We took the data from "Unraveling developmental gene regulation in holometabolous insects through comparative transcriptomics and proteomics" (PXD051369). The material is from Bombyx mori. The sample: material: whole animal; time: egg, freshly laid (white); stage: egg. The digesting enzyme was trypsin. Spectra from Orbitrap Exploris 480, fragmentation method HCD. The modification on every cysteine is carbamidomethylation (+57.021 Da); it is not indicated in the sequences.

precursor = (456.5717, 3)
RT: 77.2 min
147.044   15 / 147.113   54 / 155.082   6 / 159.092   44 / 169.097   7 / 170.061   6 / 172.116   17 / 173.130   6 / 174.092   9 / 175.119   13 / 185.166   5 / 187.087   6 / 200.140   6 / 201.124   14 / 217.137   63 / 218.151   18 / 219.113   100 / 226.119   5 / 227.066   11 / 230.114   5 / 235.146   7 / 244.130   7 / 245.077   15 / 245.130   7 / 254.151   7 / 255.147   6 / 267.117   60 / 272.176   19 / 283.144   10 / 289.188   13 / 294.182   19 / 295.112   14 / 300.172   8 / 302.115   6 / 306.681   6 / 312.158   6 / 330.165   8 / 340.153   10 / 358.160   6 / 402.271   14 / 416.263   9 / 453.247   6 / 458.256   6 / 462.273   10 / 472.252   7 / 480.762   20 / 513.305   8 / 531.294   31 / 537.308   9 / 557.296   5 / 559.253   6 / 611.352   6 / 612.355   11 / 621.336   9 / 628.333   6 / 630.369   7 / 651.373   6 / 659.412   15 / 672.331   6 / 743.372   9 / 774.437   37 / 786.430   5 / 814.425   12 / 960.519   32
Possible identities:
#1 YMIWDKELAAK	firm
PTMs: none
Calculated monoisotopic mass: 1366.6955 Da
Error: -1.6 ppm
Share of listed intensity explained: 40%
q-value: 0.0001
Organism: Bombyx mori
Assigned peaks:
  147.113 y1
  159.092 Imm-W
  200.140 y2-18
  201.124 y2-17
  218.151 y2
  267.117 a2
  289.188 y3
  295.112 b2
  402.271 y4
  472.252 y8-17^2
  480.762 y8^2
  513.305 y5-18
  537.308 y9^2
  559.253 int WDKE
  659.412 y6
  774.437 y7
  960.519 y8